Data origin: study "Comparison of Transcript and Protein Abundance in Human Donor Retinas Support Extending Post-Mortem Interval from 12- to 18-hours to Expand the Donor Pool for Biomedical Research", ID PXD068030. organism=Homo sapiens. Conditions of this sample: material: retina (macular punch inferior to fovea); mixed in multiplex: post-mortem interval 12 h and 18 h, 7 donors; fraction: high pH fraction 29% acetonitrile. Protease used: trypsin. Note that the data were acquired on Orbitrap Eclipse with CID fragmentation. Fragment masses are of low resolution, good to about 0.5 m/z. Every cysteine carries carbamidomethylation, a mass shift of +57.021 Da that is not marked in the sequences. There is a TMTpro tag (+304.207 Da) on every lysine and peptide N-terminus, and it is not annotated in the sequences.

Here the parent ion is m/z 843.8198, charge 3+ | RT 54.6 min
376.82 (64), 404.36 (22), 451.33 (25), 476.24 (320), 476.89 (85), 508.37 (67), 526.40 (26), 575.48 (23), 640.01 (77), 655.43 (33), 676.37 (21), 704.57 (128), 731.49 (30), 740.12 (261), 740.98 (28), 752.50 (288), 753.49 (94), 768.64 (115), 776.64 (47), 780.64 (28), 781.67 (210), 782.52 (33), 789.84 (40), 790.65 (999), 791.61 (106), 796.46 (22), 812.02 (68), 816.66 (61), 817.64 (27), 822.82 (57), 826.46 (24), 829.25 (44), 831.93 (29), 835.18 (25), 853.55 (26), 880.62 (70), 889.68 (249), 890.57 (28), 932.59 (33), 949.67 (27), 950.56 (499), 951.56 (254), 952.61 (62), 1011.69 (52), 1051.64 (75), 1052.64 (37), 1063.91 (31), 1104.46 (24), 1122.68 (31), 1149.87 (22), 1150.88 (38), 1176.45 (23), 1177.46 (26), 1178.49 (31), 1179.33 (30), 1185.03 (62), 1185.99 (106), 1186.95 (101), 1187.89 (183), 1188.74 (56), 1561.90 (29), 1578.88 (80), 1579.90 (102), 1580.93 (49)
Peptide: VKDPTEEATPTPFGK, probability 0.99
Error: +2.7 ppm
Share of listed intensity explained: 65%
Bond coverage: 12 of 14
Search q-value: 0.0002
Protein match: Rab3 GTPase-activating protein non-catalytic subunit (RAB3GAP2, Q9H2M9)
Position in protein: 1234-1248
Species: Homo sapiens
Residues whose order the peaks leave open: K2-D3, P4-T5
Identified fragments:
451.33	y1
508.37	y2
655.43	y3
752.50	y4
376.82	y4^2
853.55	y5
950.56	y6
1051.64	y7
526.40	y7^2
1122.68	y8
1578.88	y12
404.36	b1
476.24	b3^2
1149.87	b5
575.48	b5^2
640.01	b6^2
704.57	b7^2
740.12	b8^2
1579.90	b9
790.65	b9^2
889.68	b11^2
1011.69	b13^2
932.59	y6-H2O
781.67	b9-H2O^2 or y12-NH3^2
753.49	y4 M+1
1052.64	y7 M+1
1580.93	b9 M+1